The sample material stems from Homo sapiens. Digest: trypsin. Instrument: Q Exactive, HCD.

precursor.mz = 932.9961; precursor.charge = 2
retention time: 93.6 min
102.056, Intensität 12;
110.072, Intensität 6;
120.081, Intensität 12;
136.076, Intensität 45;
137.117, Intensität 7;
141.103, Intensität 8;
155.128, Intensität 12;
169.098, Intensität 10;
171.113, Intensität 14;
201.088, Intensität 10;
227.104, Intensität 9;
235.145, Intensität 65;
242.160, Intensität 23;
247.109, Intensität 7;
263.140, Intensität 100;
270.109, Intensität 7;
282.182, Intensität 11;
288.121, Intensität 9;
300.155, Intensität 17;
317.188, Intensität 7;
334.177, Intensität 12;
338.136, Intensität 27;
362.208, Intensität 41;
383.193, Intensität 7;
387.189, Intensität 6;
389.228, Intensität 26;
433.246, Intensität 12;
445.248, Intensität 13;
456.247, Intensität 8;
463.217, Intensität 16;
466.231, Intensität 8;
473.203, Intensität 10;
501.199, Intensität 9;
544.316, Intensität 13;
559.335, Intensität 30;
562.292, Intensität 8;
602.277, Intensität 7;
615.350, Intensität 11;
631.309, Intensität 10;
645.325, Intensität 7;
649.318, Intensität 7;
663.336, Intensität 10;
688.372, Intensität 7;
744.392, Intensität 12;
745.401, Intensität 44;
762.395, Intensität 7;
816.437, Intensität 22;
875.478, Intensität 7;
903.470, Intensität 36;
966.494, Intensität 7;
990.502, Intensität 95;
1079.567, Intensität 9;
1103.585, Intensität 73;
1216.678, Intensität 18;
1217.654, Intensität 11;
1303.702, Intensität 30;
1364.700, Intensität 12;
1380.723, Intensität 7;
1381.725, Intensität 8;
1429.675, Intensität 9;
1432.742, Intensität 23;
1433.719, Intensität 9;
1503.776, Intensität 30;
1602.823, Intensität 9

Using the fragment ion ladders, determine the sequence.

The precursor has m/z 932.9961 and charge 2+, which gives a neutral mass of 1863.978 Da.

Reading from the C-terminal end, the y series starts at water plus a proton (19.018):
y1 155.128: +136.110 = K(+8.01)
y2 242.160: +87.032 = S
y3 389.228: +147.068 = F
y5 559.335: +170.107 = possibly A + V, or G + L/I
y6 688.372: +129.037 = E
y7 745.401: +57.029 = G
y8 816.437: +71.036 = A
y9 903.470: +87.033 = S
y10 990.502: +87.032 = S
y11 1103.585: +113.083 = L/I
y12 1216.678: +113.093 = L/I
y13 1303.702: +87.024 = S
y14 1432.742: +129.040 = E
y15 1503.776: +71.034 = A
Subtracting the last y ion from MH+: 361.21 = an unread stretch

b series, N-terminal end first, starting from the mass of a proton (1.007):
b2 263.140: +262.133 = possibly V + Y
b3 362.208: +99.068 = V
b4 433.246: +71.038 = A
b5 562.292: +129.046 = E
b6 649.318: +87.026 = S

Sequence with mass gaps: {262.133}VAESLLSSAGE{170.107}FSK(+8). I and L are not distinguished.

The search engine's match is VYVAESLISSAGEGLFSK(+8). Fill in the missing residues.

VY accounts for the 262.133 gap (calc. 262.132).
GL accounts for the 170.107 gap (calc. 170.106).
Calculated mass 1863.971 Da; observed 1863.978 Da.

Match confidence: 0.99
Peak annotations:
| m/z | ion |
|---|---|
| 155.128 | y1 |
| 242.160 | y2 |
| 389.228 | y3 |
| 559.335 | y5 |
| 688.372 | y6 |
| 745.401 | y7 |
| 816.437 | y8 |
| 903.470 | y9 |
| 990.502 | y10 |
| 1103.585 | y11 |
| 1216.678 | y12 |
| 1303.702 | y13 |
| 1432.742 | y14 |
| 1503.776 | y15 |
| 263.140 | b2 |
| 362.208 | b3 |
| 433.246 | b4 |
| 562.292 | b5 |
| 649.318 | b6 |
| 137.117 | y1-H2O |
| 631.309 | b6-H2O |
| 744.392 | b7-H2O |
| 235.145 | a2 |
| 171.113 | internal VA |
| 201.088 | internal AE |
| 270.109 | internal AES-H2O |
| 288.121 | internal AES |
| 300.155 | internal VAE |
| 334.177 | internal YVA |
| 387.189 | internal VAES |
| 463.217 | internal YVAE |
| 102.056 | Imm-E |
| 120.081 | Imm-F |
| 136.076 | Imm-Y |